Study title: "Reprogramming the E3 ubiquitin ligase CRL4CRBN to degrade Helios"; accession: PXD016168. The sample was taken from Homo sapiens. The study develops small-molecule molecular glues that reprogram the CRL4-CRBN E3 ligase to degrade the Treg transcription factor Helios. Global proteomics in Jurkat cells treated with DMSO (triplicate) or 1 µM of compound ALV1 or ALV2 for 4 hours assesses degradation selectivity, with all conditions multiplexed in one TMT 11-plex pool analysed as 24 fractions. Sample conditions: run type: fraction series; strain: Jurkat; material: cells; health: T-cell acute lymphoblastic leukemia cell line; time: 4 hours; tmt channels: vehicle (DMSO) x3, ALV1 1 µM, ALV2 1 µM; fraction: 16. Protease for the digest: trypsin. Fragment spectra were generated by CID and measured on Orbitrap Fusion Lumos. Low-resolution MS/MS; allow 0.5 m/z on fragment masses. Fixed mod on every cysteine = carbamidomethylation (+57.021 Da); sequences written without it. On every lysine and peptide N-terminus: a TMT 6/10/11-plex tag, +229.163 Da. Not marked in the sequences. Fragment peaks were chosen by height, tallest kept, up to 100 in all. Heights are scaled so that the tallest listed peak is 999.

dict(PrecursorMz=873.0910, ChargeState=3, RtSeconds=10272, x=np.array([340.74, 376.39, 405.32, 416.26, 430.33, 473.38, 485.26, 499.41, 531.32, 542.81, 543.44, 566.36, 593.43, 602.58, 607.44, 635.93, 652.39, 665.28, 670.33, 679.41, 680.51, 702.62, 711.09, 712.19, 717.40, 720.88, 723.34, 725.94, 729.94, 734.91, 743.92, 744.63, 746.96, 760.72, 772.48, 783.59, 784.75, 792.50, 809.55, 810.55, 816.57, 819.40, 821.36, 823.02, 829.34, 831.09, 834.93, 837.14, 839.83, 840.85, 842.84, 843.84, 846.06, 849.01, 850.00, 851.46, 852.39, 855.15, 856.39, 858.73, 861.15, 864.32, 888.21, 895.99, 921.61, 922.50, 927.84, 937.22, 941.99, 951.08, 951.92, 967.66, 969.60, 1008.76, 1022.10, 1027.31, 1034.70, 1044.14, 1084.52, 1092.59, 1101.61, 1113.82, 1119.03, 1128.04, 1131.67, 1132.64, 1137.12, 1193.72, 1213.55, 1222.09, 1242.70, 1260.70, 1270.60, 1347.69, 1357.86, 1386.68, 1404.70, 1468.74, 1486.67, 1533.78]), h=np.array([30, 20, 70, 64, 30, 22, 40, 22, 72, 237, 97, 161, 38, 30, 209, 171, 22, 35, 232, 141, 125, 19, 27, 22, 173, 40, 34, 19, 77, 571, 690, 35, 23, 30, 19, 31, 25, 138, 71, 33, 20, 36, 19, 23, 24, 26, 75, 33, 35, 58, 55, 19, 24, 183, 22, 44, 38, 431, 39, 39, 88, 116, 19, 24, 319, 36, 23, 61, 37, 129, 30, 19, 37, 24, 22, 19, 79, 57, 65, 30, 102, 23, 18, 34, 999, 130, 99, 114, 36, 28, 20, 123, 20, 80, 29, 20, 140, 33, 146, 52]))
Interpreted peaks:
| m/z | ion |
|---|---|
| 416.26 | y4 |
| 531.32 | y5 +D |
| 717.40 | y6 +W |
| 864.32 | y7 +F |
| 921.61 | y8 +G |
| 1034.70 | y9 +L |
| 1131.67 | y10 +P |
| 566.36 | y10²⁺ |
| 1260.70 | y11 +E |
| 1347.69 | y12 +S |
| 1404.70 | y13 +G |
| 1533.78 | y14 +E |
| 430.33 | b2 +VT |
| 543.44 | b3 +I |
| 340.74 | b4²⁺ +H |
| 809.55 | b5 +E |
| 405.32 | b5²⁺ |
| 1084.52 | b7 +CD |
| 542.81 | b7²⁺ |
| 1213.55 | b8 +E |
| 607.44 | b8²⁺ |
| 635.93 | b9²⁺ +G |
| 679.41 | b10²⁺ +S |
| 1486.67 | b11 +E |
| 743.92 | b11²⁺ |
| 792.50 | b12²⁺ +P |
| 849.01 | b13²⁺ +L |
| 951.08 | b15²⁺ +GF |
| 1044.14 | b16²⁺ +W |
| 1101.61 | b17²⁺ +D |
| 1137.12 | b18²⁺ +A |
| 1193.72 | b19²⁺ +L |
| 1222.09 | b20²⁺ +G |
| 670.33 | b10-H2O²⁺ |
| 1468.74 | b11-H2O |
| 734.91 | b11-H2O²⁺ |
| 810.55 | b5 iso1 |
| 922.50 | y8 iso1 |
| 1132.64 | y10 iso1 |
Best candidate: VTIHECDEGSEPLGFWDALGR (prob. 99%)
Molecular formula: C112[13C]4H174N29[15N]O37S
Precursor mass error: +1.2 ppm
Matched intensity: 72%
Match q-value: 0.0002
From protein: Supervillin (SVIL, O95425)
Observed mass: 2616.251 Da